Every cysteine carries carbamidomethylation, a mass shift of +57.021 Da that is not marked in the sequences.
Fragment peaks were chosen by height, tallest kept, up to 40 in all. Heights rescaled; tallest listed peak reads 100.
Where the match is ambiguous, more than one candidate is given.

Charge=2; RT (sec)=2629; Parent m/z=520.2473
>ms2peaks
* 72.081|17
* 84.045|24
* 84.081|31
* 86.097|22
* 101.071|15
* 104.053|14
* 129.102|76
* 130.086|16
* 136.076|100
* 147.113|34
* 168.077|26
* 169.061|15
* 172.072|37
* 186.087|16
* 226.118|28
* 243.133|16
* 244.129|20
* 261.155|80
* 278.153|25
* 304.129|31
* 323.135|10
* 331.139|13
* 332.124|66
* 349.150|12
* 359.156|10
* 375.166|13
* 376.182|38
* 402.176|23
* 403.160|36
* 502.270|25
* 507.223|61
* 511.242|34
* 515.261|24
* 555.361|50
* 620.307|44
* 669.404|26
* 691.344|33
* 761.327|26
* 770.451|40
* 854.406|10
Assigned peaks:
136.08	immonium Y
261.16	y2
129.10	y1-H2O
332.12	b3-NH3
507.22	y4
620.31	y5
376.18	y3
403.16	b4-NH3
511.24	precursor-H2O++
147.11	y1
691.34	y6
84.08	immonium K-NH3
168.08	b2-H2O
761.33	b7-H2O
515.26	b5-H2O
84.05	immonium Q-NH3
402.18	b4-H2O
86.10	immonium L/I
244.13	y2-NH3
130.09	y1-NH3
186.09	b2
101.07	a1
169.06	b2-NH3
104.05	immonium M
331.14	b3-H2O
349.15	b3
854.41	y7
359.16	y3-NH3
Putative peptide: QGYALMDNK - 99%
Modified residues: none | Elemental formula: C44H70N12O15S | Calculated monoisotopic mass: 1038.4804 Da | Precursor mass error: -0.4 ppm | Matched intensity: 74% | Cleavages seen: 7 of 8 | Source protein: Putative SusD/RagB family protein (PBR_2392, D8DUB6) | Taxon: Segatella baroniae

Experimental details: The sample originates from Segatella baroniae B14. Recorded for this sample: strain: B14; material: cells; medium: M2-B. Protease used: trypsin. Spectra were acquired by HCD fragmentation; the instrument was Q Exactive HF.